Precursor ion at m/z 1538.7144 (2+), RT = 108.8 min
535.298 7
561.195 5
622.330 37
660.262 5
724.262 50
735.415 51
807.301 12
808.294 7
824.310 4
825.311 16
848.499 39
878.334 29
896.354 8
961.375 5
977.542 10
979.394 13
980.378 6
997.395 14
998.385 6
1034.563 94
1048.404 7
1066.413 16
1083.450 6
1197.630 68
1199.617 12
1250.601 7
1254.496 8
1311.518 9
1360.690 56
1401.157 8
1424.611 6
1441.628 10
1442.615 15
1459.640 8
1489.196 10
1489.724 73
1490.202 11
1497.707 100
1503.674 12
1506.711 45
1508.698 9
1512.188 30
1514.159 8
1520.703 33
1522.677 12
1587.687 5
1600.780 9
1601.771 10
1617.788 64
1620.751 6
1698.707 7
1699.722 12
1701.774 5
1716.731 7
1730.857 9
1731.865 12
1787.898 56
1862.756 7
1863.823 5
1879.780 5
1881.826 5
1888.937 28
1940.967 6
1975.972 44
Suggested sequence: QM[+15.9949]STNYTATSSTGLQEYYGEILSNVFR, 0.99
Mods: oxidation on M2
Chemical formula: C133H202N34O48S
Calculated mass: 3075.4131 Da
Error: +0.4 ppm
Bonds covered: 15 of 26
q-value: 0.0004
Order not shown by the fragments: Q1-M2, S3-S10, N24-R27
Matched peaks:
y4	535.30
y5 +S	622.33
y6 +L	735.42
y7 +I	848.50
y8 +E	977.54
y9 +G	1034.56
y10 +Y	1197.63
y11 +Y	1360.69
y12 +E	1489.72
y13 +Q	1617.79
y14 +L	1730.86
y15 +G	1787.90
y16 +T	1888.94
y17 +S	1975.97
y25^2	1401.16
b14	1459.64
b15 +Q	1587.69
b16 +E	1716.73
b17 +Y	1879.78
y13-NH3	1600.78
b5-NH3	561.20
b6-NH3	724.26
b7-NH3	825.31
b8-NH3	896.35
b9-NH3	997.40
b10-H2O	1083.45
b14-H2O	1441.63
b14-NH3	1442.62
b16-H2O	1698.71
b16-NH3	1699.72
b17-NH3	1862.76
p-CH4SO^2	1506.71
y13-NH3 iso1	1601.77
y14 iso1	1731.87

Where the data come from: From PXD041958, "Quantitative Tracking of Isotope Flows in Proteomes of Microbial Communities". Sample conditions: organism: acid mine drainage microbial community; material: biofilm; time: time point 0; setting: laboratory bioreactor, 40 °C, aerobic. Digestion was done with trypsin. The peptide ions were fragmented by CID; the mass spectrometer was LTQ Orbitrap Velos.